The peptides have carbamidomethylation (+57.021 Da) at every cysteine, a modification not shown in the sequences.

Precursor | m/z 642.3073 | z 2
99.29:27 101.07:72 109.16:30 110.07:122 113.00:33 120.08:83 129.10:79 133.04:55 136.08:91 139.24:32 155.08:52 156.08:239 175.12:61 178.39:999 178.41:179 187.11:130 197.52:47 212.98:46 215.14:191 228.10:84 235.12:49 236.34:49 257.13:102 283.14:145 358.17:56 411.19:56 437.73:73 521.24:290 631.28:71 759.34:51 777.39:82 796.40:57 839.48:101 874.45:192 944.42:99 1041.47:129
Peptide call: LEPGQQCLTTH
Confidence: firm
PTMs: only the fixed ones
Elemental formula: C53H86N16O19S
Theoretical neutral mass: 1282.5976 Da
Precursor error: +1.9 ppm
Explained intensity: 39%
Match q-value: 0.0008
Source protein: Lymphocyte antigen 6 complex locus protein G6c (LY6G6C, O95867)
Organism: Homo sapiens
Residues whose order the peaks leave open: L1-E2, G4-Q5, C7-L8
Ions assigned: 156.08 y1; 257.13 y2; 358.17 y3; 631.28 y5; 759.34 y6; 944.42 y8; 1041.47 y9; 521.24 y9++; 215.14 a2; 283.14 internal PGQ; 411.19 internal PGQQ; 101.07 Q immonium; 110.07 H immonium; 133.04 C(cam) immonium

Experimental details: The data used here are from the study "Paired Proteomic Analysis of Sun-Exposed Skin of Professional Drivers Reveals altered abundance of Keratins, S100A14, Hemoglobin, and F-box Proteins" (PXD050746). This sample is of Homo sapiens origin. Sample conditions: material: facial skin (microdermabrasion sample). Digestion: trypsin. The mass spectrometer used was Orbitrap Fusion Lumos, with HCD as the fragmentation method.